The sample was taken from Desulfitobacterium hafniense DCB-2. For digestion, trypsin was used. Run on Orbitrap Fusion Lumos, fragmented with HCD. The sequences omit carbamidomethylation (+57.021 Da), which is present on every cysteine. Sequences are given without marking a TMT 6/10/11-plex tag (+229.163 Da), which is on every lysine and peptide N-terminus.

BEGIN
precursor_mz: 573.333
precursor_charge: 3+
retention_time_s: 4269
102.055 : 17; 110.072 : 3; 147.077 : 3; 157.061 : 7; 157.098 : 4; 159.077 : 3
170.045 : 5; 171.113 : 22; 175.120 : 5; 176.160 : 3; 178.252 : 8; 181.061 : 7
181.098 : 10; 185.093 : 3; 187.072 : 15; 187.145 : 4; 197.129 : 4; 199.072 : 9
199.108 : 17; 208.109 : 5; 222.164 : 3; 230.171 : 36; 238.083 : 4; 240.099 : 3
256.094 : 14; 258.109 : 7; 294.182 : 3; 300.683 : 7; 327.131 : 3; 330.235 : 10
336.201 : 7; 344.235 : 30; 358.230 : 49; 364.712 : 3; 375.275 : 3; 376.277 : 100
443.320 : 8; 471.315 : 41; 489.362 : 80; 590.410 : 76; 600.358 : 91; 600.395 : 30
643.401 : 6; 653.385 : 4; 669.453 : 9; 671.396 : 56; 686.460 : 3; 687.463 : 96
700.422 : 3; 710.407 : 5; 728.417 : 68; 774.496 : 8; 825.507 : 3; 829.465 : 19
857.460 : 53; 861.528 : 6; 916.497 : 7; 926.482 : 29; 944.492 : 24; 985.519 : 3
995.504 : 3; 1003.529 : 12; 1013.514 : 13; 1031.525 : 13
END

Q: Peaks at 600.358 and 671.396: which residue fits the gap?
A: Peak-to-peak difference 71.038; matches alanine (A), residue mass 71.037.

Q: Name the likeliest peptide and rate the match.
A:
- QIEAGESSPTIK (confidence 0.99)

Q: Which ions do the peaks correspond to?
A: 102.06 -> Imm-E, 157.10 -> internal-SP-CO, 159.08 -> internal-GE-CO, 171.11 -> internal-PT-CO, 181.10 -> internal-PT-H2O, 185.09 -> internal-SP, 187.07 -> internal-GE, 199.11 -> internal-PT, 230.17 -> cleaved tag, 240.10 -> internal-EAG-H2O, 258.11 -> internal-EAG, 330.24 -> a(1), 344.24 -> y(4)^2, 358.23 -> b(1), 376.28 -> y(1), 443.32 -> a(2), 471.32 -> b(2), 489.36 -> y(2), 590.41 -> y(3), 600.36 -> b(3), 643.40 -> a(4), 653.39 -> b(4)-H2O, 669.45 -> y(4)-H2O, 671.40 -> b(4), 687.46 -> y(4), 700.42 -> a(5), 710.41 -> b(5)-H2O, 728.42 -> b(5), 774.50 -> y(5), 829.47 -> a(6), 857.46 -> b(6), 861.53 -> y(6), 916.50 -> a(7), 926.48 -> b(7)-H2O, 944.49 -> b(7), 1003.53 -> a(8), 1013.51 -> b(8)-H2O, 1031.53 -> b(8)

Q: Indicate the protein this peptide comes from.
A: Transcriptional regulator, XRE family (Dhaf_0945, B8FYC1), residues 39 to 50.